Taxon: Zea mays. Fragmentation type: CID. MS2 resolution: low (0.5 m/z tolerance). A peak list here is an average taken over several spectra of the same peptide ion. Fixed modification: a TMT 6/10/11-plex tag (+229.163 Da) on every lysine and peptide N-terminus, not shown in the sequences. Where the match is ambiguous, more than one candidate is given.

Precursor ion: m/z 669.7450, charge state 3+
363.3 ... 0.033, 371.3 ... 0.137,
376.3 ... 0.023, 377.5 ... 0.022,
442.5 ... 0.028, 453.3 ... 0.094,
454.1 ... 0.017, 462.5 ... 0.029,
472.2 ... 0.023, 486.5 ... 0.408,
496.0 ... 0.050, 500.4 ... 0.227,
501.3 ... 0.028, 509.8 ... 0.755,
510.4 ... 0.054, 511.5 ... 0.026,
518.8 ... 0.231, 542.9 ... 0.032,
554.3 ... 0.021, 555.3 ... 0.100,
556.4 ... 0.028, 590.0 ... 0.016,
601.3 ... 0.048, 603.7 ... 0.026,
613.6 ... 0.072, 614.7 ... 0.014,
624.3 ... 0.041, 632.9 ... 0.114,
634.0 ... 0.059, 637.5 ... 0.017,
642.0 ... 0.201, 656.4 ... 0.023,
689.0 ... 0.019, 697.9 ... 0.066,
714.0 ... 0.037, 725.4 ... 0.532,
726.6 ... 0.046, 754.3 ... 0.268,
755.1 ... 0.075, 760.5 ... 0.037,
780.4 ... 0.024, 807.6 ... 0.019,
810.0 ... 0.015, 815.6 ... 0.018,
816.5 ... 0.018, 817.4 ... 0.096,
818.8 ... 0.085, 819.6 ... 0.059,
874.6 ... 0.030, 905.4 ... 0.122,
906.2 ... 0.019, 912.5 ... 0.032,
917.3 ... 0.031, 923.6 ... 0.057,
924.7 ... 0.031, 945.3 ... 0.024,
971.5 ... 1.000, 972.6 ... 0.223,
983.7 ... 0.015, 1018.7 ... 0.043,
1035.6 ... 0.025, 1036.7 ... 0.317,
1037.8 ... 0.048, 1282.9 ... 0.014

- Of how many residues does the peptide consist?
  Residue count: 17.

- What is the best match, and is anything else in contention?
  1) LVLVAPTLPGGFLEPVR [very high]

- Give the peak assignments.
  y9 at 971.5, b8-H2O 2+ at 509.8, b5 at 725.4, y9 2+ at 486.5, b8 at 1036.7, b13 2+ at 754.3, b8 2+ at 518.8, y4 at 500.4, y9 iso1 at 972.6, y12 2+ at 642.0, y3 at 371.3, y12-H2O 2+ at 632.9, b3 at 555.3, y7 at 817.4, b14 2+ at 818.8, b12 2+ at 697.9, b7 at 923.6, b8 iso1 at 1037.8, b5 iso1 at 726.6, b8-H2O at 1018.7, b11 2+ at 624.3, y6 at 760.5, y10 2+ at 542.9, b16 2+ at 917.3, b7 iso1 at 924.7, y4 iso1 at 501.3, b3 iso1 at 556.4

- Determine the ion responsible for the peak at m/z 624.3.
  m/z: 624.3 | Ion: b11 2+ | Description: the first 11 residues (LVLVAPTLPGG), charge 2+

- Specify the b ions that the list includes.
  b3, b5, b7, b8, b11, b12, b13, b14 and b16.

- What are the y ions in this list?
  y3, y4, y6, y7, y9, y10 and y12.